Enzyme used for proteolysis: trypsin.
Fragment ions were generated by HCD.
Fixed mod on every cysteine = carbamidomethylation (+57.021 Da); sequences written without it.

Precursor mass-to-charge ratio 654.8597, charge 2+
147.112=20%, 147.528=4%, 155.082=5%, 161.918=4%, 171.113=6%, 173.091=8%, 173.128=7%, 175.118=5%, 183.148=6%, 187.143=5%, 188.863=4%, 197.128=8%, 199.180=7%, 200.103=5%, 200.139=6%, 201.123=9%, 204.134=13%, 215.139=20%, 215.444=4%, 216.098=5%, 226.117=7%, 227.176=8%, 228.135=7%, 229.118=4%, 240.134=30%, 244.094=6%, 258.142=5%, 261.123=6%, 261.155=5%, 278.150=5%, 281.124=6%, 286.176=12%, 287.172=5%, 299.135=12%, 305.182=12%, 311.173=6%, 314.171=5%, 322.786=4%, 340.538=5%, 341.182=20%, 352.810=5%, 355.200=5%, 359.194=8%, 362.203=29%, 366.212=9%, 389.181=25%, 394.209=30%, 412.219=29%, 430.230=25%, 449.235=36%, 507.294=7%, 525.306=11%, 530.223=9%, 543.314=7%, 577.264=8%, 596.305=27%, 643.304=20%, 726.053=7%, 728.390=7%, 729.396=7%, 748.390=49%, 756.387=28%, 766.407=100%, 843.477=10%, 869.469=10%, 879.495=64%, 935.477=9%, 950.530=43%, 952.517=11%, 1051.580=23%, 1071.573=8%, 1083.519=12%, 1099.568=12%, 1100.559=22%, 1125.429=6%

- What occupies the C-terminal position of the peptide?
  Lysine (K).

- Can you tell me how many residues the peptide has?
  The peptide has 14 residues.

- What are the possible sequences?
  * GSLTAIIGFSGTGK	99%

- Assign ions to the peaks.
  y1 147.112
internal TA-H2O 155.082
internal IG 171.113
internal TA 173.091
internal SL-CO 173.128
internal LT-CO 187.143
internal LT-H2O 197.128
internal II-CO 199.180
internal SL 201.123
y2 204.134
internal LT 215.139
internal GTG 216.098
internal II 227.176
b3-H2O 240.134
b3 258.142
internal LTA 286.176
y3-H2O 287.172
y3 305.182
b4-H2O 341.182
b4 359.194
y4 362.203
b5-H2O 412.219
b5 430.230
y5 449.235
b6-H2O 525.306
b6 543.314
y6 596.305
y8-H2O 748.390
y8 766.407
y9 879.495
y10 950.530
y11 1051.580

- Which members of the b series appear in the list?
  b3, b4, b5 and b6.